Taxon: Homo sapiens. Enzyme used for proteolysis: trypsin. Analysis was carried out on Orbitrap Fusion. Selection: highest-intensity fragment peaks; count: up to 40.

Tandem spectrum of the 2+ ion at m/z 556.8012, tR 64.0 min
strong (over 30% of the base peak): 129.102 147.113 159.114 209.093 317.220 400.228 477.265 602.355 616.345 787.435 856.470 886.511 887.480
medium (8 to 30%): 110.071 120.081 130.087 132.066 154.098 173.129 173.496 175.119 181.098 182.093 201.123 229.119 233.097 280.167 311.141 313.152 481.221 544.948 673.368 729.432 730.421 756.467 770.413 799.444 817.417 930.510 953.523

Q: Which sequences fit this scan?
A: EPVGQDAVGLK
Estimated confidence: 0.99

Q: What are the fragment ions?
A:
* 147.113 = y1 +K
* 317.220 = y3 +GL
* 602.355 = y6 +DAV
* 730.421 = y7 +Q
* 787.435 = y8 +G
* 886.511 = y9 +V
* 129.102 = y1-H2O
* 130.087 = y1-NH3
* 770.413 = y8-NH3
* 209.093 = b2-H2O

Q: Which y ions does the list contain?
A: y1, y3, y6, y7, y8 and y9.

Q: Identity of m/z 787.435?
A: The peak at m/z 787.435 belongs to y8, i.e. the last 8 residues (GQDAVGLK), charge 1+.